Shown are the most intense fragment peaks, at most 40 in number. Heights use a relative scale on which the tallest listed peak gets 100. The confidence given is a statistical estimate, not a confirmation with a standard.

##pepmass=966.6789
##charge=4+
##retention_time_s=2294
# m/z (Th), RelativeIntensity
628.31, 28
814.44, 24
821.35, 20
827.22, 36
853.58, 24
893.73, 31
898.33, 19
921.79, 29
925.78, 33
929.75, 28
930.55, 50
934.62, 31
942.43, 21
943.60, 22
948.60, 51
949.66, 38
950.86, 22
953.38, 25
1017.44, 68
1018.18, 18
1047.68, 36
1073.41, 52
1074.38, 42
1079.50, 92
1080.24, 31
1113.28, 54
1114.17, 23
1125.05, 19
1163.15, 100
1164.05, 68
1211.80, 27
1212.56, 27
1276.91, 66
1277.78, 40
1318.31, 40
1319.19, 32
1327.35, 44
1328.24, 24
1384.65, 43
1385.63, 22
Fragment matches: y5 at 628.31 | y7 at 814.44 | y10 at 1073.41 | y21+++ at 827.22 | b10 at 942.43 | b14 at 1212.56 | b16 at 1384.65 | b21++ at 1047.68 | b22++ at 1113.28 | b25++ at 1276.91 | b26++ at 1327.35 | b32+++ at 1079.50 | b33+++ at 1125.05 | b30+++ or y28+++ at 1017.44 | y10 13C at 1074.38 | b16 13C at 1385.63
Top hit: GRGGGEEGLEGGGVGDDRQFYMVVETHGSDADHDTQK with an M+1 precursor (prob. 0.80)

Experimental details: The sample was taken from Chlamydomonas reinhardtii. The digesting enzyme was trypsin. Fragmentation technique: CID. MS2 resolution: low (0.5 m/z tolerance).